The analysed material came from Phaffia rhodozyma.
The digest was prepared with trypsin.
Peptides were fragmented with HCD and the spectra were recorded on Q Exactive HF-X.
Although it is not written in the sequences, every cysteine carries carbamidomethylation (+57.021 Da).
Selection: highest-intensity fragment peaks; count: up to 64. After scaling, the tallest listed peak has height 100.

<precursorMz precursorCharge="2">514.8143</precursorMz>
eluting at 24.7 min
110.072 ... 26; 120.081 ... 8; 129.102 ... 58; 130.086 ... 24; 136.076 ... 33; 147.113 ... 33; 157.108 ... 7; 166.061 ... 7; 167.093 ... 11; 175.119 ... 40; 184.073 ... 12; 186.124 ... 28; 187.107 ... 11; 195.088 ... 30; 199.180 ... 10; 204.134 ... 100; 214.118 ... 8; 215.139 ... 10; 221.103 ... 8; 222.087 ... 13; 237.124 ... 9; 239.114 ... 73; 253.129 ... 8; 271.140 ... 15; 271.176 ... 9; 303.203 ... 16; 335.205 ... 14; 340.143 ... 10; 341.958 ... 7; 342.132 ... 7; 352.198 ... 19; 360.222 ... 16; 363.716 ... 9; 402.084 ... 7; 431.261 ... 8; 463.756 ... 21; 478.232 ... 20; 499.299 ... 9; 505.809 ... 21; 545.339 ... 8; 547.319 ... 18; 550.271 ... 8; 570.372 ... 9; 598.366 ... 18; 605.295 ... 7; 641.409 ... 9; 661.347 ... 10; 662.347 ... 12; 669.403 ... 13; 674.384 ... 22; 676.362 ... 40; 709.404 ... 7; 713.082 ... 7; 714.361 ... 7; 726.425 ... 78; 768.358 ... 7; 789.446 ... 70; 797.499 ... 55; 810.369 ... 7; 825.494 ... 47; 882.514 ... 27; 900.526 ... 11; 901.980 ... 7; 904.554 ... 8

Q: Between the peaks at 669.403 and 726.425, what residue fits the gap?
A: The separation is 57.022, consistent with glycine (G) at residue mass 57.021.

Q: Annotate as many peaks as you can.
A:
147.113 y1 +K
204.134 y2 +G
303.203 y3 +V
360.222 y4 +G
431.261 y5 +A
499.299 b5
598.366 b6 +V
669.403 b7 +A
335.205 b7++
726.425 b8 +G
363.716 b8++
825.494 b9 +V
882.514 b10 +G
129.102 y1-H2O
130.086 y1-NH3
186.124 y2-H2O
187.107 y2-NH3
709.404 b8-NH3
570.372 a6
641.409 a7
797.499 a9
505.809 prec-H2O++
214.118 internal GVG

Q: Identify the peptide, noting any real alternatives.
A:
1. RLAASVAGVGK, probability 99%